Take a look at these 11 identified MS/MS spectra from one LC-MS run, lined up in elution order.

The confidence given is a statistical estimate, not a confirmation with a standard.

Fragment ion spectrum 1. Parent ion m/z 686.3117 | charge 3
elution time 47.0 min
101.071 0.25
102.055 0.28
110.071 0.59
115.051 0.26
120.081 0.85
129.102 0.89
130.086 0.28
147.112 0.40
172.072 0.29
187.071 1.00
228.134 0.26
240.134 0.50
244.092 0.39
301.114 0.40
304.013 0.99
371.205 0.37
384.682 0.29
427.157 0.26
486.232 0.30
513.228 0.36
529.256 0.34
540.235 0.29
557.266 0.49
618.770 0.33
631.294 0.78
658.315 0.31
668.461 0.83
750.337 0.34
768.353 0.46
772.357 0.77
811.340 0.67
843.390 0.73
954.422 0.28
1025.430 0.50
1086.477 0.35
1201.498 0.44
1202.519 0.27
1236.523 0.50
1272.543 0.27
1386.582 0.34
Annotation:
147.11  y1 +K
371.21  y3 +SH
486.23  y4 +D
557.27  y5 +A
658.32  y6 +T
772.36  y7 +N
843.39  y8 +A
1201.50  y11 +N(deam)DQ
1272.54  y12 +A
1386.58  y13 +N
750.34  y14++ +L
115.05  b2 +GG
172.07  b3 +G
301.11  b4 +E
1086.48  b12
129.10  y1-H2O
130.09  y1-NH3
427.16  b6-H2O
540.24  b7-H2O
768.35  b9-NH3
954.42  b11-NH3
187.07  GE internal
228.13  LN internal
244.09  DQ internal
101.07  Q immonium
102.06  E immonium
110.07  H immonium
Rank 1: GGGEGSLLNAN(deam)DQANTADSHK (98%)
Chemical formula: C81H129N27O36
Calculated monoisotopic mass: 2055.9094 Da
Protein: Invasion antigen B (ciaB, A0AAI8MMN6)
Taxon: Helicobacter cinaedi

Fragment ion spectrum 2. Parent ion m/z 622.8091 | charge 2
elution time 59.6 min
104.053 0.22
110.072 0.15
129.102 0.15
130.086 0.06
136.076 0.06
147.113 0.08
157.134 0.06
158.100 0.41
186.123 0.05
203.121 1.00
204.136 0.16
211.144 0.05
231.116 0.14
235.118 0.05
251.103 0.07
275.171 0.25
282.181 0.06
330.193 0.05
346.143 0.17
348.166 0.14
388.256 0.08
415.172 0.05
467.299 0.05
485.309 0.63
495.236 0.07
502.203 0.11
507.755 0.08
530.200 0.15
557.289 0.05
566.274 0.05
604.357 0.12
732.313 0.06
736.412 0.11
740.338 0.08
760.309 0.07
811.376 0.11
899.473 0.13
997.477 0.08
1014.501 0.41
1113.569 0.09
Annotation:
147.11  y1 +K
204.14  y2 +G
275.17  y3 +A
388.26  y4 +L
485.31  y5 +P
736.41  y7 +NH
899.47  y8 +Y
1014.50  y9 +D
507.76  y9++
1113.57  y10 +V
557.29  y10++
231.12  b2 +MV
346.14  b3 +D
760.31  b6 +YNH
129.10  y1-H2O
130.09  y1-NH3
186.12  y2-H2O
997.48  y9-NH3
203.12  a2
732.31  a6
211.14  PL internal
235.12  HP internal
282.18  PLA internal
415.17  YNH internal
530.20  DYNH internal
104.05  M immonium
110.07  H immonium
136.08  Y immonium
Rank 1: MVDYNHPLAGK (99%)
Chemical formula: C55H85N15O16S
Calculated monoisotopic mass: 1243.6019 Da
Protein: Peptidyl-prolyl cis-trans isomerase (slyD, A0AAI8MMQ7)
Taxon: Helicobacter cinaedi

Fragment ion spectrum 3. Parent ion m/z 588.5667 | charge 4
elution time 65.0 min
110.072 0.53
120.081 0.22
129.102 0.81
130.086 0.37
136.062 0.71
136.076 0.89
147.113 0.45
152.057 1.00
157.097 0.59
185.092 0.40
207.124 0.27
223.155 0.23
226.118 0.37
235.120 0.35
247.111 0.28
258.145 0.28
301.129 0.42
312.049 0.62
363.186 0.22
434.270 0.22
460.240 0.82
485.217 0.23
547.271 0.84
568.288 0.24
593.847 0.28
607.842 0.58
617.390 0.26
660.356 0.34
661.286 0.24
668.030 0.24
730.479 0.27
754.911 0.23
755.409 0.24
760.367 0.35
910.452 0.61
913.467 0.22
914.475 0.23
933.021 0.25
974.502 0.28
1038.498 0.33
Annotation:
147.11  y1 +K
363.19  y3 +SE
460.24  y4 +P
547.27  y5 +S
660.36  y6 +I
910.45  y8 +SY
1038.50  y9 +Q
568.29  y10++ +P
933.02  y16++
668.03  y17+++ +H
185.09  b2 +SP
485.22  b4 +YH
607.84  b10++
129.10  y1-H2O
130.09  y1-NH3
258.15  y2-H2O
754.91  b13-H2O++
755.41  b13-NH3++
157.10  a2
207.12  PH-CO internal
226.12  PQ internal
235.12  PH internal
301.13  YH internal
110.07  H immonium
136.08  Y immonium
Rank 1: SPYHIIIRPHPQSYISPSEK via the M+2 peak (99%)
Chemical formula: C108H165N29O30
Calculated monoisotopic mass: 2348.2277 Da
Protein: CDP-glycerol:poly(Glycerophosphate) glycerophosphotransferase (HCBAA847_0905, A0AAI8QGX6)
Taxon: Helicobacter cinaedi

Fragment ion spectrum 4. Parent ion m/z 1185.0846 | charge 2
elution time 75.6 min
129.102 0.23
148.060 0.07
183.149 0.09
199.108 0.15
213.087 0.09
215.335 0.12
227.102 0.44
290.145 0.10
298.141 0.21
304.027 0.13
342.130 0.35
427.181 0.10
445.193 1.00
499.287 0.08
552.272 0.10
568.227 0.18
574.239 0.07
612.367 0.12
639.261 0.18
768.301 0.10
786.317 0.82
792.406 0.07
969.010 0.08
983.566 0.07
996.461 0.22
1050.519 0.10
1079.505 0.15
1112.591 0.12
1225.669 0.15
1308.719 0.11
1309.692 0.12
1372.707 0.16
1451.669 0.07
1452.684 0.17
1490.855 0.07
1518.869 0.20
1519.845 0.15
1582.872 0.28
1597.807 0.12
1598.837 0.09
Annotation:
148.06  y1 +E
445.19  y4 +PEA
574.24  y5 +E
786.32  y7 +PD
996.46  y9 +PL
499.29  b4
612.37  b5 +I
983.57  b9
1112.59  b10 +E
1225.67  b11 +I
1372.71  b12 +M(ox)
1582.87  b14 +PL
427.18  y4-H2O
768.30  y7-H2O
1308.72  b12-CH4SO
199.11  EP-CO internal
213.09  PD internal
227.10  EP internal
298.14  PEA internal
342.13  PDE internal
568.23  PDEPE internal
639.26  PDEPEA internal
Rank 1: IKEQIGAKDEIM(ox)PLPDEPEAE via the M+1 peak (99%)
Chemical formula: C102H166N24O38S
Calculated monoisotopic mass: 2367.1516 Da
Protein: Protein RecA (recA, A0AAI8ML62)
Taxon: Helicobacter cinaedi

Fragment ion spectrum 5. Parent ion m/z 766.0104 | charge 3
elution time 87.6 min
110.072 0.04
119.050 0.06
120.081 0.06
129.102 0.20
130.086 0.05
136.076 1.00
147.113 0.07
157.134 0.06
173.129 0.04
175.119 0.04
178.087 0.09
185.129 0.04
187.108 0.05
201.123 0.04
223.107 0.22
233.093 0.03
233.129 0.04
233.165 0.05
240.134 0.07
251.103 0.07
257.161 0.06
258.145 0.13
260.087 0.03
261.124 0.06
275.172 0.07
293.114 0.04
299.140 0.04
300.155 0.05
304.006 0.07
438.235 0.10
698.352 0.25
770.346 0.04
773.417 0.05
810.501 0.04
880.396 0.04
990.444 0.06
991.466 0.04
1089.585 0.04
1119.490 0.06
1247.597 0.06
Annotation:
147.11  y1 +K
275.17  y2 +Q
438.24  y3 +Y
698.35  y5 +PY
990.44  y7 +YE
1119.49  y8 +E
1247.60  y9 +K
770.35  y11++ +YE
880.40  y13++ +GY
251.10  b2 +YS
129.10  y1-H2O
130.09  y1-NH3
257.16  y2-H2O
258.15  y2-NH3
233.09  b2-H2O
223.11  a2
233.13  PY-CO internal
260.09  SDG internal
261.12  PY internal
293.11  YE internal
136.08  Y immonium
Rank 1: YSDGLGYYEKEYEPYYQK via the M+1 peak (99%)
Chemical formula: C108H143N21O35
Calculated monoisotopic mass: 2294.0055 Da
Protein: Lipoprotein (HCBAA847_1590, A0AAI8QHH8)
Taxon: Helicobacter cinaedi

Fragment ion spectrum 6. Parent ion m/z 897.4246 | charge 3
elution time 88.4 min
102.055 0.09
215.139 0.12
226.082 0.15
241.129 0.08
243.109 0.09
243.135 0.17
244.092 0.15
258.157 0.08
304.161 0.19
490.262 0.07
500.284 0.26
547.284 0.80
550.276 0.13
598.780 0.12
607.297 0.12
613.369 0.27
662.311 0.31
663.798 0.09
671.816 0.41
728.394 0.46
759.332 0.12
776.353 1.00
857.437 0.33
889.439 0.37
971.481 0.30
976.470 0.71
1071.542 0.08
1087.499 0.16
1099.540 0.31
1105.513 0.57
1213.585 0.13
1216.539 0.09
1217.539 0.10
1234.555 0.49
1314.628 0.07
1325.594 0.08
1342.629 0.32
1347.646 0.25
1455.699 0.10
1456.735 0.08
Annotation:
304.16  y2 +RE
490.26  y4 +SV
547.28  y5 +G
662.31  y6 +D
776.35  y7 +N
889.44  y8 +I
976.47  y9 +S
1105.51  y10 +E
1234.56  y11 +E
1347.65  y12 +L
258.16  b2 +TR
500.28  b4 +LE
613.37  b5 +L
728.39  b6 +D
857.44  b7 +E
971.48  b8 +N
1099.54  b9 +Q
550.28  b9++
1213.59  b10 +N
607.30  b10++
1342.63  b11 +E
671.82  b11++
1455.70  b12 +L
759.33  y7-NH3
1087.50  y10-H2O
1217.54  y11-NH3
241.13  b2-NH3
598.78  b10-NH3++
1325.59  b11-NH3
1071.54  a9
1314.63  a11
215.14  LE-CO internal
226.08  EN-H2O internal
243.11  NQ internal
243.14  LE internal
244.09  EN internal
102.06  E immonium
Rank 1: TRLELDENQNELEESINDGSVRE via the M+1 peak (99%)
Chemical formula: C108H177N33O47
Calculated monoisotopic mass: 2688.2475 Da
Protein: Na+/Pi-cotransporter (HCBAA847_0495, A0AAI8MHT9)
Taxon: Helicobacter cinaedi

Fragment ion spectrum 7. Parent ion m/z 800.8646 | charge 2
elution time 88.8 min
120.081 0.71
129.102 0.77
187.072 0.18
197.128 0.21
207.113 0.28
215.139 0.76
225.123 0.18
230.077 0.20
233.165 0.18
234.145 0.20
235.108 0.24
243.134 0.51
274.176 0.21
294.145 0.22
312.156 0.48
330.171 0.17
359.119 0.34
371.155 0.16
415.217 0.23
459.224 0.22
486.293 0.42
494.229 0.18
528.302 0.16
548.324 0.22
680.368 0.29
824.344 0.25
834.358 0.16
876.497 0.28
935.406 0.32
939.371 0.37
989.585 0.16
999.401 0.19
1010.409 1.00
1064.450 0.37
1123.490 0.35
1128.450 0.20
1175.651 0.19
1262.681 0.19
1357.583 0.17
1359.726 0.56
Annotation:
234.15  y2 +SK
494.23  y4 +ME
824.34  y7 +NTD
939.37  y8 +D
1010.41  y9 +A
1123.49  y10 +I
1357.58  y12 +SF
243.13  b2 +EL
129.10  y1-H2O
225.12  b2-H2O
312.16  b3-H2O
459.22  b4-H2O
215.14  a2
187.07  AD internal
207.11  SF-CO internal
230.08  DN internal
235.11  SF internal
120.08  F immonium
Rank 1: ELSFIADNTDMESK via the M+1 peak (99%)
Chemical formula: C67H106N16O27S
Calculated monoisotopic mass: 1598.7134 Da

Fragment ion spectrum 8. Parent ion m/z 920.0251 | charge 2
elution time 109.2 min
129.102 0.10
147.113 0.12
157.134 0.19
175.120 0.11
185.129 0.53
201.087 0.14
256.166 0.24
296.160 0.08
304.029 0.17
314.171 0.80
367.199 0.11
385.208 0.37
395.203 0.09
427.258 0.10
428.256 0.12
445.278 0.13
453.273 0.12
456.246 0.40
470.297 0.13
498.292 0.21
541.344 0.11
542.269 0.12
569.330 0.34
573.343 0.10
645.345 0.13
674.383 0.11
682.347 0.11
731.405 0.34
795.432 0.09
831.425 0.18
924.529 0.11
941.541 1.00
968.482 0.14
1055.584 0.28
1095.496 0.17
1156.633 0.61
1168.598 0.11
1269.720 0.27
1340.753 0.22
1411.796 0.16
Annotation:
147.11  y1 +K
445.28  y4 +NAI
674.38  y6 +TQ
731.41  y7 +G
941.54  y9 +PL
1055.58  y10 +N
1156.63  y11 +T
1269.72  y12 +I
1340.75  y13 +A
1411.80  y14 +A
185.13  b2 +LA
314.17  b3 +E
427.26  b4 +I
498.29  b5 +A
569.33  b6 +A
129.10  y1-H2O
296.16  b3-H2O
157.13  a2
470.30  a5
201.09  AE internal
256.17  IAA internal
385.21  AEIA internal
Rank 1: LAEIAAITNPLGTQNAIK via the M+1 peak (99%)
Chemical formula: C81H140N22O26
Calculated monoisotopic mass: 1837.0309 Da
Protein: Diguanylate cyclase (GGDEF) domain protein (HCBAA847_0436, A0AAI8MLB4)
Taxon: Helicobacter cinaedi

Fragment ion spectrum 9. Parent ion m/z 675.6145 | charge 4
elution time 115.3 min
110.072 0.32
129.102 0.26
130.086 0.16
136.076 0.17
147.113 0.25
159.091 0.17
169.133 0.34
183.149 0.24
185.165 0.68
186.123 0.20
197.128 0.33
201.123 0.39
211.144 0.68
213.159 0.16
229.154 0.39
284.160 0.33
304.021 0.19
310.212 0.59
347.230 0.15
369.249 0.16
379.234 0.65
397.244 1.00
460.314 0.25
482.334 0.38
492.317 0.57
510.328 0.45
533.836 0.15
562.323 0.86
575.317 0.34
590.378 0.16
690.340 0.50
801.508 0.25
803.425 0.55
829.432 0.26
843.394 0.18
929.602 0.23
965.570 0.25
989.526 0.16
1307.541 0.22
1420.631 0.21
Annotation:
147.11  y1 +K
347.23  y3 +SL
460.31  y4 +I
801.51  y7 +IID
929.60  y8 +K
533.84  y9++ +H
590.38  y10++ +L
829.43  y21+++
213.16  b2 +VL
129.10  y1-H2O
130.09  y1-NH3
185.17  a2
110.07  H immonium
Rank 1: VLDSAEFIREEDDLHKIIDISLK via the M+1 peak (90%)
Chemical formula: C120H196N30O40
Calculated monoisotopic mass: 2697.4225 Da
Protein: Co-chaperone-curved DNA binding protein (cbpA, A0AAI8MLQ7)
Taxon: Helicobacter cinaedi

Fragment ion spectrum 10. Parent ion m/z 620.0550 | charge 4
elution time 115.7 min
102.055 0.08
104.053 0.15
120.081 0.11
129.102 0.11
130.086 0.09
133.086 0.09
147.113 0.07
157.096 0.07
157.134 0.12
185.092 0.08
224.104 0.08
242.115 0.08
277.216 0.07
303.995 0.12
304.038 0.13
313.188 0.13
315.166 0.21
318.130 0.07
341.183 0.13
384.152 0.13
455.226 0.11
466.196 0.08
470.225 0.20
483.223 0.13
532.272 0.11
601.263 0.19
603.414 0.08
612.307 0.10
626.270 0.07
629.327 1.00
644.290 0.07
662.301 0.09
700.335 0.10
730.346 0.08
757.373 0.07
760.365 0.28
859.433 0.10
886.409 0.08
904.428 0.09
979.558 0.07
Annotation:
147.11  y1 +K
532.27  y5
629.33  y6 +P
315.17  y6++
760.37  y7 +M
859.43  y8 +V
730.35  y14++
318.13  b3 +TTD
662.30  b7
904.43  b9 +IE
129.10  y1-H2O
130.09  y1-NH3
185.09  b2-H2O
644.29  b7-H2O
757.37  b8-H2O
886.41  b9-H2O
157.10  GV internal
224.10  PSG-H2O internal
242.12  PSG internal
341.18  PSGV internal
384.15  PGDN internal
470.23  PSGVE internal
483.22  PGDNV internal
601.26  PSGVEM internal
102.06  E immonium
104.05  M immonium
Rank 1: TTDVTGSIELPSGVEMVMPGDNVK via the M+1 peak (90%)
Chemical formula: C104H174N26O39S2
Calculated monoisotopic mass: 2475.1873 Da
Protein: Elongation factor Tu (tuf, A0AAI8QHM7)
Taxon: Helicobacter cinaedi

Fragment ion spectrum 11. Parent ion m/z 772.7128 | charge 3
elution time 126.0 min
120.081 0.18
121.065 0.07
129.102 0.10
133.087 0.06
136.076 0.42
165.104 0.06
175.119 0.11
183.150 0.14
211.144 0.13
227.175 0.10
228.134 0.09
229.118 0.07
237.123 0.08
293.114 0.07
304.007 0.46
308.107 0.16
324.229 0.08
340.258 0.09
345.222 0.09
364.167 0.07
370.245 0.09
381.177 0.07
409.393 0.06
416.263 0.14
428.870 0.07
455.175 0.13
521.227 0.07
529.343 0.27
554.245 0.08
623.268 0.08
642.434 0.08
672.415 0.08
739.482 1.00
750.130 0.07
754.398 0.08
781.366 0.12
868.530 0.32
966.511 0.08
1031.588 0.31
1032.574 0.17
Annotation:
175.12  y1 +R
345.22  y3 +GL
416.26  y4 +A
529.34  y5 +L
642.43  y6 +I
739.48  y7 +P
370.25  y7++
868.53  y8 +E
1031.59  y9 +Y
308.11  b2 +FC(cam)
455.18  b3 +F
554.25  b4 +V
781.37  b6 +NL
183.15  PI-CO internal
211.14  PI internal
227.18  IL internal
228.13  NL internal
229.12  LD internal
293.11  YE internal
324.23  PIL internal
521.23  DLYE internal
120.08  F immonium
136.08  Y immonium
Rank 1: FC(cam)FVNLDC(cam)DLYEPILAGLR via the M+1 peak (99%)
Chemical formula: C105H159N25O30S2
Calculated monoisotopic mass: 2314.1126 Da

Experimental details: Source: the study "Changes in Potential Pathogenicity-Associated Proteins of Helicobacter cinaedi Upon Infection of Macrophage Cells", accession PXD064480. Species: Helicobacter cinaedi CCUG 18818 = ATCC BAA-847. Bacterial cells lysed in SDS/urea, reduced with DTT, alkylated with iodoacetamide, trypsin digested, StageTip desalted; nanoLC on 50 cm C18 column, Q Exactive HF-X DDA top-15 HCD; Mascot and X! Tandem search. Sample details: strain: ATCC BAA-847. Protease used: trypsin.